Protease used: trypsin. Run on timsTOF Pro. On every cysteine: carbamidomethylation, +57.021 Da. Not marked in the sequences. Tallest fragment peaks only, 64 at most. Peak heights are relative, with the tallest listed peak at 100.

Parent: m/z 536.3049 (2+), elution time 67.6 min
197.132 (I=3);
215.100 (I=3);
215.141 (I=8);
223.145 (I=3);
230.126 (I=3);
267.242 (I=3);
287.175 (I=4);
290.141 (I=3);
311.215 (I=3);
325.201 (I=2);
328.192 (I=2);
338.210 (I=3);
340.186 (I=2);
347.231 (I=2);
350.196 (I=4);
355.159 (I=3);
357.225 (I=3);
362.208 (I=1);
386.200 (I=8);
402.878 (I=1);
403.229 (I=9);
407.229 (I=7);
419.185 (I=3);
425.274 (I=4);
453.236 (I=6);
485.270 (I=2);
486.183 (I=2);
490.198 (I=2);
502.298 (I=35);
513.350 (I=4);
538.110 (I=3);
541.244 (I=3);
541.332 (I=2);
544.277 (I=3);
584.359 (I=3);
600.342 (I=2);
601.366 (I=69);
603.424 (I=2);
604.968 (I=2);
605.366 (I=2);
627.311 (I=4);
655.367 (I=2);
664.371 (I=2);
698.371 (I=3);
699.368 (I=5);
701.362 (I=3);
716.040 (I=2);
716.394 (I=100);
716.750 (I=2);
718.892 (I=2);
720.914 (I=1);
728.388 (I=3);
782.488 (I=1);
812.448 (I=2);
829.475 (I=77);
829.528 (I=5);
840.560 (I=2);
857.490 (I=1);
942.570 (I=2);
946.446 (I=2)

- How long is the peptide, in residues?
  9 residues in total.

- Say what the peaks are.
  215.100	internal DV
215.141	a2
290.141	y2
338.210	b3-H2O
386.200	y3-NH3
403.229	y3
453.236	b4-H2O
485.270	y4-NH3
502.298	y4
601.366	y5
699.368	y6-NH3
716.394	y6
812.448	y7-NH3
829.475	y7
942.570	y8

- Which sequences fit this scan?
  EIIDVVLDR, 99%

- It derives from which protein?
  Tubulin alpha chain (A0A8C9X4Y9, Sander lucioperca), residues 113 to 121.